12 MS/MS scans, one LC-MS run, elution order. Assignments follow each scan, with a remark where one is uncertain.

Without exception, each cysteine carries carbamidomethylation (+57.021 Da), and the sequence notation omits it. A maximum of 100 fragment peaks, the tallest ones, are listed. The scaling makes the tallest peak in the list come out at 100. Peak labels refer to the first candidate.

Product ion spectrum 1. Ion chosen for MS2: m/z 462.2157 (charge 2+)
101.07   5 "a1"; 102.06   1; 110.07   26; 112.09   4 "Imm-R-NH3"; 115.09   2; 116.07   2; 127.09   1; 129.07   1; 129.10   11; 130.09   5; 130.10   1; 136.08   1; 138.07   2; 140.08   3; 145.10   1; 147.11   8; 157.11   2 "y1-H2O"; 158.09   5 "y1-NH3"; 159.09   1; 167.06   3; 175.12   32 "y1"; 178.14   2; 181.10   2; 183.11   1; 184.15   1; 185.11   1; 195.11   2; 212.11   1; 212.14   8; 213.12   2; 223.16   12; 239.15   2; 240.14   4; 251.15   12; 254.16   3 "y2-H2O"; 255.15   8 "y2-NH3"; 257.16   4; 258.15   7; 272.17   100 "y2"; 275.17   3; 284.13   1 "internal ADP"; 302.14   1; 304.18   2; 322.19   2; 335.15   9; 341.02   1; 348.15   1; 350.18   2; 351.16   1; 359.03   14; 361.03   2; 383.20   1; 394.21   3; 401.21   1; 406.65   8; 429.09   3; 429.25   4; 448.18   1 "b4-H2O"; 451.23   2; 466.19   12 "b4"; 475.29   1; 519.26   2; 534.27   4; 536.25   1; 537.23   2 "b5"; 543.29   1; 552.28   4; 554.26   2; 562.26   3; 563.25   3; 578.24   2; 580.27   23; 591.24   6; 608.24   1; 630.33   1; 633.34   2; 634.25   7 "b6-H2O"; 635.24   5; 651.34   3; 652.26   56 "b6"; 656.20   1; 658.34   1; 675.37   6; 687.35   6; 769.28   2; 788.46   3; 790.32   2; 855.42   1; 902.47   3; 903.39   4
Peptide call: QVTDADPR and a sodium ion in place of a proton (+21.982 Da), position not fixed by the fragments
Certainty: 90%
Runners-up: n/a

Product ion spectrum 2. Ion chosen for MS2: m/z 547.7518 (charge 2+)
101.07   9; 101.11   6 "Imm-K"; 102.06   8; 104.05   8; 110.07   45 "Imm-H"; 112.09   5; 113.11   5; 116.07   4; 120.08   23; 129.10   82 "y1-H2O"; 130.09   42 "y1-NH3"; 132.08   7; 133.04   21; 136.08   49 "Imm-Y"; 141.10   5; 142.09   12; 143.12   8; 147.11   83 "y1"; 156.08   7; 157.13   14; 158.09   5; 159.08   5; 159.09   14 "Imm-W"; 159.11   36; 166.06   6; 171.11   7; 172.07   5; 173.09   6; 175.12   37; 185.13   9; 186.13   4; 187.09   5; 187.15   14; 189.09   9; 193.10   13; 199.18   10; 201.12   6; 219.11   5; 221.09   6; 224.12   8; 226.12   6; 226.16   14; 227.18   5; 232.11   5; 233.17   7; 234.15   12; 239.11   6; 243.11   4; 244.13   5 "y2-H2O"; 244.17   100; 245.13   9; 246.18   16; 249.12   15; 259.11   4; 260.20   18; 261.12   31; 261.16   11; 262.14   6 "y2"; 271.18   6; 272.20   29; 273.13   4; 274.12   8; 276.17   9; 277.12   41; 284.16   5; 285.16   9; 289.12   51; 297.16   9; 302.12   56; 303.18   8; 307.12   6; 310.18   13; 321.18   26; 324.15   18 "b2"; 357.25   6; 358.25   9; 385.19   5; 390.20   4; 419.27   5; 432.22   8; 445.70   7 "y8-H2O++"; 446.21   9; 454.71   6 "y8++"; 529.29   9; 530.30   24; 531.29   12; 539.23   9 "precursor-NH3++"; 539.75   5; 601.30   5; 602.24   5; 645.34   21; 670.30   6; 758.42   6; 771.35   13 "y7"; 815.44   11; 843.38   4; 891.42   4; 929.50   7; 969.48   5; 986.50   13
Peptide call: WHTSGTYDK
Certainty: 99%
Runners-up: n/a
Precursor error: +5.6 ppm
Explained intensity: 27%
Bonds covered: 4 of 8

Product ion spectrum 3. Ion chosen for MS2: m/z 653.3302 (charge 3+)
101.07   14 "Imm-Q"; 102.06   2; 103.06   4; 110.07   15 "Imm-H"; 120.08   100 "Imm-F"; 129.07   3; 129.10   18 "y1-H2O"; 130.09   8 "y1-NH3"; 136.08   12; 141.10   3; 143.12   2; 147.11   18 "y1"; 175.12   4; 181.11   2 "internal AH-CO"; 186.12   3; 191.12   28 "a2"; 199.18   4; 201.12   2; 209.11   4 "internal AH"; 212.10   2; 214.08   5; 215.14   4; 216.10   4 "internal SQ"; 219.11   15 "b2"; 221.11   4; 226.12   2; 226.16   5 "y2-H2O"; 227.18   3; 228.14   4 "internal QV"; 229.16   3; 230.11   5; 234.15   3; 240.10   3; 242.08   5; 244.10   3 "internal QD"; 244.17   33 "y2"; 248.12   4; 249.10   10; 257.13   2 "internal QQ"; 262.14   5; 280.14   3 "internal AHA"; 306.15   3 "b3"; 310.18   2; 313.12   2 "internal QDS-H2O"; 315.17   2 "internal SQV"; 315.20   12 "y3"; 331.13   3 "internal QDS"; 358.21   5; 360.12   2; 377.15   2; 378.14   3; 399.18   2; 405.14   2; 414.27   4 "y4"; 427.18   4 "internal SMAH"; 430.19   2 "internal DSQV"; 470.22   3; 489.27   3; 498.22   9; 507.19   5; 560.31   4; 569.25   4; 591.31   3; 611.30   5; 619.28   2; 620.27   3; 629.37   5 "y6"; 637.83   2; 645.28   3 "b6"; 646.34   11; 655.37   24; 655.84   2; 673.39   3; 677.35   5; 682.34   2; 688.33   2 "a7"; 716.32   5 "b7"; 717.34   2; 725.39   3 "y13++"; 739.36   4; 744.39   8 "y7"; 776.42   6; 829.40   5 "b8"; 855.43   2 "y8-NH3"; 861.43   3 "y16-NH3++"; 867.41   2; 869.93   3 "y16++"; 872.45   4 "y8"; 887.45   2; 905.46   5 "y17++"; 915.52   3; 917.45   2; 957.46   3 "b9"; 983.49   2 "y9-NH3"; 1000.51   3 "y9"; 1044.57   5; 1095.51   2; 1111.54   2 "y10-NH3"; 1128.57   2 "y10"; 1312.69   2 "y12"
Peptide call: FASMAHAIQQQDSQVAPK as its M+1 isotope
Certainty: 99%
Runners-up: n/a
Explained intensity: 61%
Bonds covered: 15 of 17

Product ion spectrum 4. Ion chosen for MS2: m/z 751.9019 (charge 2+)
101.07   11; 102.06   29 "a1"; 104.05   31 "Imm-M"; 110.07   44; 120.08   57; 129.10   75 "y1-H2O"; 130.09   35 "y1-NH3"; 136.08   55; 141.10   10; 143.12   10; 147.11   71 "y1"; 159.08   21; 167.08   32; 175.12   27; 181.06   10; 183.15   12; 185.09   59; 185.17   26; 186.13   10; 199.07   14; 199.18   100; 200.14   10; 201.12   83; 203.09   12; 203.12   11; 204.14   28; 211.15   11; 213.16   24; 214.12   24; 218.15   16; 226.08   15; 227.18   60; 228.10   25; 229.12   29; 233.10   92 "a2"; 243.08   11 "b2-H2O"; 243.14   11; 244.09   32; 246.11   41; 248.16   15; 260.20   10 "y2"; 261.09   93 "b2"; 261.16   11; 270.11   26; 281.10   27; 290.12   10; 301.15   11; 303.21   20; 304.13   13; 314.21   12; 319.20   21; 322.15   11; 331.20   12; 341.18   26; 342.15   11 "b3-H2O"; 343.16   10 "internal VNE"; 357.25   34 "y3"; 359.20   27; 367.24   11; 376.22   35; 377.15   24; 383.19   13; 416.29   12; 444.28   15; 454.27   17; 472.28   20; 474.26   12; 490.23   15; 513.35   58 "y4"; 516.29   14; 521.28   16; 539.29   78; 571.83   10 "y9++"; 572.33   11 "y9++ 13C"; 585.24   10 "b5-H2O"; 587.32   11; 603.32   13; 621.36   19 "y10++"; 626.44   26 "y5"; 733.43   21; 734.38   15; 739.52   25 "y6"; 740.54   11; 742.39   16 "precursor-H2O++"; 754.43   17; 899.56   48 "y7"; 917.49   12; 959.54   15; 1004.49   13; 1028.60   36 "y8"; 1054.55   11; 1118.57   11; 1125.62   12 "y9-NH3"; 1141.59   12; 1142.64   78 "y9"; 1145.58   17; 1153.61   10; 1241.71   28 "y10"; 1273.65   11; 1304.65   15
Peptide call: EMVNECLIRPLK as its M+1 isotope
Certainty: 99%
Runners-up: n/a
Explained intensity: 34%
Bonds covered: 10 of 11

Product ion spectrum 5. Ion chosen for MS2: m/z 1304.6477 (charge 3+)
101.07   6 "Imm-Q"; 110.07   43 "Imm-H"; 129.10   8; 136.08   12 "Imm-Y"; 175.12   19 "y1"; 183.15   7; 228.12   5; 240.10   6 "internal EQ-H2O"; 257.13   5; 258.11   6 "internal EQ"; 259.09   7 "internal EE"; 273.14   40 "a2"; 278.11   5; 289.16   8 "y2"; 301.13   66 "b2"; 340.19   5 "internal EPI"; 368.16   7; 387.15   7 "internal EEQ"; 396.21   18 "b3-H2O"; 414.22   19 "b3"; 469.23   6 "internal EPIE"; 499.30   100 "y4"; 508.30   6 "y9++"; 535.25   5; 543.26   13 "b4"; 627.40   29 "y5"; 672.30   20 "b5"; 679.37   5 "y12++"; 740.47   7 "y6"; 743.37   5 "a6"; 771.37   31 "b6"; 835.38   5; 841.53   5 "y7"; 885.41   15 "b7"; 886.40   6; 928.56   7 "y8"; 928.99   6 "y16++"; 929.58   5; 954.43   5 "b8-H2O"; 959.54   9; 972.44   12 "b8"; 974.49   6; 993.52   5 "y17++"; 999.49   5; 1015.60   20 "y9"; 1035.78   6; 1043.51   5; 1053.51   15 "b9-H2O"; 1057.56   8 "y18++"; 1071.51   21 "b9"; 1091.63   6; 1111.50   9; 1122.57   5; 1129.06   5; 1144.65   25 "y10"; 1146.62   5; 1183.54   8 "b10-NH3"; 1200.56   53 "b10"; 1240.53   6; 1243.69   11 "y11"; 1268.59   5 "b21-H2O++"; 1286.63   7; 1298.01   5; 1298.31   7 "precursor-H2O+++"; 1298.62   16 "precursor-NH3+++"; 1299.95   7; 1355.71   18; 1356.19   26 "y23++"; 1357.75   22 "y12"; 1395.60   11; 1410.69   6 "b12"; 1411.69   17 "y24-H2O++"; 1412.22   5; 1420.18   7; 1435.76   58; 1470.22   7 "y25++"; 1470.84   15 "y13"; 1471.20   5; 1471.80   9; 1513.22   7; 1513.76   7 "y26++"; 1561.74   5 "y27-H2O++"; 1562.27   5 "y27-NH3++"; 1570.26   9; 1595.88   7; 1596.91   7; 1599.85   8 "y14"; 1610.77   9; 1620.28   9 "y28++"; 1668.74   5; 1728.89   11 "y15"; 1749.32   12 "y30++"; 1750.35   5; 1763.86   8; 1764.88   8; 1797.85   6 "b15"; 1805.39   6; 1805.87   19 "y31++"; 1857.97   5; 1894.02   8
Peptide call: HYIEEVNSVEPIEEEQQ[+0.9840]QEEINVESSTIKPINR as its M+1 isotope
Certainty: 35%
Runners-up: HYIEEVNSVEPIEEEQQQ[+0.9840]EEINVESSTIKPINR as its M+1 isotope - 20%; HYIEEVNSVEPIEEEQQQEEINVESSTIKPINR as its M+2 isotope - 20%; HYIEEVNSVEPIEEEQ[+0.9840]QQEEINVESSTIKPINR as its M+1 isotope - 15%

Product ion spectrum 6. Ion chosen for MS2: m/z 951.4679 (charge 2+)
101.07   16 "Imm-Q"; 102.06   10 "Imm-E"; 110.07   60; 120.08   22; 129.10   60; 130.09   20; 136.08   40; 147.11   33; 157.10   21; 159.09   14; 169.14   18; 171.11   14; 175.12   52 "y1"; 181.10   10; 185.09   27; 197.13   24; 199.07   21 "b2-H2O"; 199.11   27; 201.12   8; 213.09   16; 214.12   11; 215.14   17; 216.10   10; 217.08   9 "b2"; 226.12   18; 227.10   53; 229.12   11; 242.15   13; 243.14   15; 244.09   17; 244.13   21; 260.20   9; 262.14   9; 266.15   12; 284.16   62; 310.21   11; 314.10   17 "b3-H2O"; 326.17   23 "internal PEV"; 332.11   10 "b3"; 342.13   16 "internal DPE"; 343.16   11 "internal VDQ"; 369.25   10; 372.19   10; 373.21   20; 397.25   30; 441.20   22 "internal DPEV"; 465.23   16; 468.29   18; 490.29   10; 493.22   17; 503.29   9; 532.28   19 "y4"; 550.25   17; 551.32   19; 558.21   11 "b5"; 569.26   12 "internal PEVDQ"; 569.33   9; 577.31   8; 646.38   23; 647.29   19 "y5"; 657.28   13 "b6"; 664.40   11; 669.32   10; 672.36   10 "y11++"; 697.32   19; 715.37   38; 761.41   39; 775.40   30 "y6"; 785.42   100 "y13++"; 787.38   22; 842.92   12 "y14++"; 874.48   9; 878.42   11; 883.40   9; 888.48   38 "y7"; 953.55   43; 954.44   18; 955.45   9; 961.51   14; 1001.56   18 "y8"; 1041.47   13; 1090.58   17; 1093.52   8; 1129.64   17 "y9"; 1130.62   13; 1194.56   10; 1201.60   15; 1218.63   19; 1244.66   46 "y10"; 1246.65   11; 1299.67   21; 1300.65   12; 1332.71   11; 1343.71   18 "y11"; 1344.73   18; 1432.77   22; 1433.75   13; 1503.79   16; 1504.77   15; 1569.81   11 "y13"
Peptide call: DTDPEVDQIIKDEIDR as its M+1 isotope
Certainty: 99%
Runners-up: n/a
Explained intensity: 29%
Bonds covered: 11 of 15

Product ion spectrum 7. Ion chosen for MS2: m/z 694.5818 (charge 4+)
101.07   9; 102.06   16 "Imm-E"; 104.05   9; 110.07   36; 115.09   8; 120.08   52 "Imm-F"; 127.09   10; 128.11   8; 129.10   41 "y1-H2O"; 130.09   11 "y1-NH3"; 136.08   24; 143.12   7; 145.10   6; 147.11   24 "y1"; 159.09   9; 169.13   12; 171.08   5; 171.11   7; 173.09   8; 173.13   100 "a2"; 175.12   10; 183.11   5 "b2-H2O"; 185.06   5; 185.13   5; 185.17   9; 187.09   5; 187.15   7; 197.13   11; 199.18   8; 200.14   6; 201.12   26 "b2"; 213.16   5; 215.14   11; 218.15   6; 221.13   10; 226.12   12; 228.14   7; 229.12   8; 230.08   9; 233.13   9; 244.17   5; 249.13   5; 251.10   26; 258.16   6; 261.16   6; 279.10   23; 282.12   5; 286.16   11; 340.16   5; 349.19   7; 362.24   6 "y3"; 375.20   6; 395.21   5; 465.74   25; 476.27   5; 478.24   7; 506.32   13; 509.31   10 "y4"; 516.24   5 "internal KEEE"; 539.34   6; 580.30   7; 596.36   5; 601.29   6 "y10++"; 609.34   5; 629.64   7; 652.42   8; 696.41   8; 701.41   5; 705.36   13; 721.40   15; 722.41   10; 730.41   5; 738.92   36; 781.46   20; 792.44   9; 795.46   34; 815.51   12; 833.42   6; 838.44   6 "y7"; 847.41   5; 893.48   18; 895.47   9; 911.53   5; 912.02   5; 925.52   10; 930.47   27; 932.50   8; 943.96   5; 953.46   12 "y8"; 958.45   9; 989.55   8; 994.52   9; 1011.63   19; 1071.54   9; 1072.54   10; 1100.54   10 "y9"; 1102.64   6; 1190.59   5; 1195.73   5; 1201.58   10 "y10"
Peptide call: SIDNDSDVIKEEEVTFDDDVFSKK as its M+1 isotope
Certainty: 85%
Runners-up: n/a
Explained intensity: 29%
Bonds covered: 8 of 23

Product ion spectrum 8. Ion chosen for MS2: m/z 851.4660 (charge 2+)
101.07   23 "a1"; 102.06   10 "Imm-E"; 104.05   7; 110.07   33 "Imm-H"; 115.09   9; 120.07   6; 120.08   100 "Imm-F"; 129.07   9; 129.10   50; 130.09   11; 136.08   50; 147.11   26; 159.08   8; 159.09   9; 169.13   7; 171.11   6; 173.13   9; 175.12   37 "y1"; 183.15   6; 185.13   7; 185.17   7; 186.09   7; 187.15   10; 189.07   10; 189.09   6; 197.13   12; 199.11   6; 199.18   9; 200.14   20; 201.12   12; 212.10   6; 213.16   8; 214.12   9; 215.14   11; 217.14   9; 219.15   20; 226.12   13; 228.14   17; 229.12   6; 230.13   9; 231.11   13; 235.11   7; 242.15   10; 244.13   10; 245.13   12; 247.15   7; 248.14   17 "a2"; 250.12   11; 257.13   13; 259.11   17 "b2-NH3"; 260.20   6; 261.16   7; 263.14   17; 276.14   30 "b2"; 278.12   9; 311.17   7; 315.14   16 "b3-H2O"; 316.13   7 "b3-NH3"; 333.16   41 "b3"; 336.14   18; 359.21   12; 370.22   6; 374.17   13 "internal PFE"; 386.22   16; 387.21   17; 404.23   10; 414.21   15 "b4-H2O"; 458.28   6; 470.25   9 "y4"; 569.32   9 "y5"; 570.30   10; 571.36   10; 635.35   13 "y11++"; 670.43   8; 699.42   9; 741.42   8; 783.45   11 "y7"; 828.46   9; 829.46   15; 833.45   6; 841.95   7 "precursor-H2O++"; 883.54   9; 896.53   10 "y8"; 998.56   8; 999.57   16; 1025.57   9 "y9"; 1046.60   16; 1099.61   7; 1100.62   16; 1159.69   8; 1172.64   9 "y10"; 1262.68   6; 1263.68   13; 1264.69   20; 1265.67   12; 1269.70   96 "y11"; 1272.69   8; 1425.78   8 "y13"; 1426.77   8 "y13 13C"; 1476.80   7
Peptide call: QFGVPFELTIVSAHR as its M+1 isotope
Certainty: 99%
Runners-up: n/a
Explained intensity: 39%
Bonds covered: 10 of 14

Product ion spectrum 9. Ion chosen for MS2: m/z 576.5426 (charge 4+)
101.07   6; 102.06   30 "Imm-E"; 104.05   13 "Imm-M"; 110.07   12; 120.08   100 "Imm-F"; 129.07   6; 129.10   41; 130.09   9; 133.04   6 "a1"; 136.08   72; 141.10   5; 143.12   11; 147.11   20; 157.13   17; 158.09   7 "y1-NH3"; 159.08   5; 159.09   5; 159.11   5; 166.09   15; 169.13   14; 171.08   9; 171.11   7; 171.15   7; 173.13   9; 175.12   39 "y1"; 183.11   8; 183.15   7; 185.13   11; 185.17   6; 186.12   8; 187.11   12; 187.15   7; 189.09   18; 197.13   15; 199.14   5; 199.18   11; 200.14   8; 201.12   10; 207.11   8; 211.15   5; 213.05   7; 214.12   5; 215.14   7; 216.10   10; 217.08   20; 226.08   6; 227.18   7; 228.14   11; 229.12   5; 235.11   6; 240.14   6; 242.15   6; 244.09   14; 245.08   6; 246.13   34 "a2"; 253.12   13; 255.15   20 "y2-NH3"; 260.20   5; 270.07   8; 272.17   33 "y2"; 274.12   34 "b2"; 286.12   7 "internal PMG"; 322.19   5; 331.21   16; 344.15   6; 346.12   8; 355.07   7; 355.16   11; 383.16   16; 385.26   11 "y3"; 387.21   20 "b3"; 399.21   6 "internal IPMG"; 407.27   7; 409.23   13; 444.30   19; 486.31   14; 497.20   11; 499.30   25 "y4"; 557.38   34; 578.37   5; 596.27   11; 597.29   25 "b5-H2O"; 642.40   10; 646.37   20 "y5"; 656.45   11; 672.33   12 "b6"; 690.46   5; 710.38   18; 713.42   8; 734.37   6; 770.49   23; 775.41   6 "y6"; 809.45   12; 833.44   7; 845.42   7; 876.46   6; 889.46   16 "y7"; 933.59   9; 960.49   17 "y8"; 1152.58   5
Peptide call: CLIPMGITNENVANEFNIPR as its M+1 isotope
Certainty: 98%
Runners-up: n/a
Explained intensity: 36%
Bonds covered: 11 of 19

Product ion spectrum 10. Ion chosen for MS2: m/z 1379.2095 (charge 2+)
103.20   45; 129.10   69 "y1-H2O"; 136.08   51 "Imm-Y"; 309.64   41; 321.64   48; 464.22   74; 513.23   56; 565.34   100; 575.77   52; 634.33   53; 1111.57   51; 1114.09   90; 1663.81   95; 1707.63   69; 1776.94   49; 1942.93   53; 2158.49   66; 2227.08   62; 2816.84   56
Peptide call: KEFIDLSSQSTDIDFNHYRSILK as its M+1 isotope
Certainty: 30%
Runners-up: n/a

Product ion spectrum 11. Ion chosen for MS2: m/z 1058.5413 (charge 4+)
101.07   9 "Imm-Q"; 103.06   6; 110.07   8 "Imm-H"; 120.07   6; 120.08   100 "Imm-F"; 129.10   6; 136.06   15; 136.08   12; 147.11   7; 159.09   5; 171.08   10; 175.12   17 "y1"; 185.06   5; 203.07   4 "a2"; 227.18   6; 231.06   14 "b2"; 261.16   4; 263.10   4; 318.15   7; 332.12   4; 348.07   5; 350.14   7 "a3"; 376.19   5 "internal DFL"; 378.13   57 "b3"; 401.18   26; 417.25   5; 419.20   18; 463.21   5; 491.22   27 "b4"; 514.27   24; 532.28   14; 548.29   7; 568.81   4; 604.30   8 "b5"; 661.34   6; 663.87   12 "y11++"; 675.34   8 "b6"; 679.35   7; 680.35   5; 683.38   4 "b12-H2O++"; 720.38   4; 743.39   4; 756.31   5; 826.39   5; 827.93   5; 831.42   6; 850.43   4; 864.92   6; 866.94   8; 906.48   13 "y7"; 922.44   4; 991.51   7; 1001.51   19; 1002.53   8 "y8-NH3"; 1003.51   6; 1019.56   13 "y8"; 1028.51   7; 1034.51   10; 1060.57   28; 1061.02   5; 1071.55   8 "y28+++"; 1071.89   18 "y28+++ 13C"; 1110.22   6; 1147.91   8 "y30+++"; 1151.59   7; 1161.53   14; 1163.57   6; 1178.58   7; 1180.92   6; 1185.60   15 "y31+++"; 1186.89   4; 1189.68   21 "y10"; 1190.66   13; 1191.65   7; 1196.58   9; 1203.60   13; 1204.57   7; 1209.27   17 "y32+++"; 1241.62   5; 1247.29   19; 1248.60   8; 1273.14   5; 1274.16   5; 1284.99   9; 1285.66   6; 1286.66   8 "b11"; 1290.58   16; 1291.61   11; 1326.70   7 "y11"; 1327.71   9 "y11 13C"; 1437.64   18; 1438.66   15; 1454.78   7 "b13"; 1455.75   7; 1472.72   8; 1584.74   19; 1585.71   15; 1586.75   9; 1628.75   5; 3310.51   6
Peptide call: DDFLLALNDIRPAFGTDEEDLSQQAQHGIIQFNQTIR as its M+2 isotope
Certainty: 40%
Runners-up: DDFLLALNDIRPAFGTDEEDLSQQAQ[+0.9840]HGIIQFNQTIR as its M+1 isotope - 25%; DDFLLALNDIRPAFGTDEEDLSQQ[+0.9840]AQHGIIQFNQTIR as its M+1 isotope - 10%; DDFLLALN[+0.9840]DIRPAFGTDEEDLSQQAQHGIIQFNQTIR as its M+1 isotope - 5%

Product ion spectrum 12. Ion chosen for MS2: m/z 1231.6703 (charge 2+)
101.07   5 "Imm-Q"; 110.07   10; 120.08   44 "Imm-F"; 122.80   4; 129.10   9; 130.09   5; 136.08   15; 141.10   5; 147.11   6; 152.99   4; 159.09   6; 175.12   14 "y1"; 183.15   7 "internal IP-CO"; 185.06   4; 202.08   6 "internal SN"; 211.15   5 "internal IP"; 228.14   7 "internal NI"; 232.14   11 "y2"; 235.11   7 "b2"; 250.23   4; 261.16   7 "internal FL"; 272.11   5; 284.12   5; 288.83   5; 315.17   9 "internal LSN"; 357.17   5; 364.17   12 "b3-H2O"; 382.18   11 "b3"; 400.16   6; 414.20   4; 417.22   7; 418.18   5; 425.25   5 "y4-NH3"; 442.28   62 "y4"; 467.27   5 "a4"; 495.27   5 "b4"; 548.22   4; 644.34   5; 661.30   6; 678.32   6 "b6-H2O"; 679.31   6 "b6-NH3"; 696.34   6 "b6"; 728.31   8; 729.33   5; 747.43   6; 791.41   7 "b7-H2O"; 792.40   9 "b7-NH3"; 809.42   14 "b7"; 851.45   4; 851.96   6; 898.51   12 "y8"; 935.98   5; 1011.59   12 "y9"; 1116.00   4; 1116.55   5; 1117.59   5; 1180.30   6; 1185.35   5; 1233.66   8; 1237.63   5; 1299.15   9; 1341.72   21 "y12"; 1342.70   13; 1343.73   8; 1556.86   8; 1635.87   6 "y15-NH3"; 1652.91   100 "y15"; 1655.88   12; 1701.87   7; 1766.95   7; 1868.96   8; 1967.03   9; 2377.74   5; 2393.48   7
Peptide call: FSFLSNIPTLSQDISQQIPIGR as its M+1 isotope
Certainty: 99%
Runners-up: n/a
Explained intensity: 59%
Bonds covered: 11 of 21

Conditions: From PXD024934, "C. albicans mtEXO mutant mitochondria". Sampled organism(s): Candida albicans. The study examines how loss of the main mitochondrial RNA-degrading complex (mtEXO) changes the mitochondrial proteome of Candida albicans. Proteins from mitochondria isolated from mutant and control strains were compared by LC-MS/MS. The sample: material: isolated mitochondria; extract: FASP trypsin digest. Digestion: trypsin. For these measurements the instrument was LTQ Orbitrap Elite and fragmentation was done by HCD.